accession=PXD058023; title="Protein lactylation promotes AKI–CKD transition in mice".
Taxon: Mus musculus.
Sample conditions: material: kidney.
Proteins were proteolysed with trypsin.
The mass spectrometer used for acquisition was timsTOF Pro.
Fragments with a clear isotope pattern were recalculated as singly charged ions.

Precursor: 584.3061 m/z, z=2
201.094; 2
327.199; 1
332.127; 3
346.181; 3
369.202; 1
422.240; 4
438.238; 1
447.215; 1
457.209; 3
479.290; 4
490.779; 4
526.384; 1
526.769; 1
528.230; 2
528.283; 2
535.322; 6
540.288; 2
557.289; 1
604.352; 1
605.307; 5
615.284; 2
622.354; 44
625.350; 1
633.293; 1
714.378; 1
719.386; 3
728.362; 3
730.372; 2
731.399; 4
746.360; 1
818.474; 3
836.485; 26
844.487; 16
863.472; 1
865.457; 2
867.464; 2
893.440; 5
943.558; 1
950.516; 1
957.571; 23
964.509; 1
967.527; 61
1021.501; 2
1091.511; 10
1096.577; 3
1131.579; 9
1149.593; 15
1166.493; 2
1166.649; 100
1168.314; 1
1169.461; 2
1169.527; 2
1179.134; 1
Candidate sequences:
1. AEMK(+86.04)SIFQK	fairly high
Molecular formula: C52H86N12O16S; Monoisotopic mass: 1166.6005 Da; Source protein: Protein S100-G (S100g, P97816); Location: 8-16; Organism: Mus musculus; Peptide ends: one end was not made by the enzyme
Peaks accounted for: 967.527 y7+, 622.354 y5+, 836.485 y6+, 535.322 y4+, 893.440 b7+, 422.240 y3+, 818.474 y6-H2O+, 346.181 internal MK(+86.04), 332.127 b3+, 1096.577 y8+, 728.362 b6-H2O+, 615.284 b5-H2O+, 1021.501 b8+, 633.293 b5+, 604.352 y5-H2O+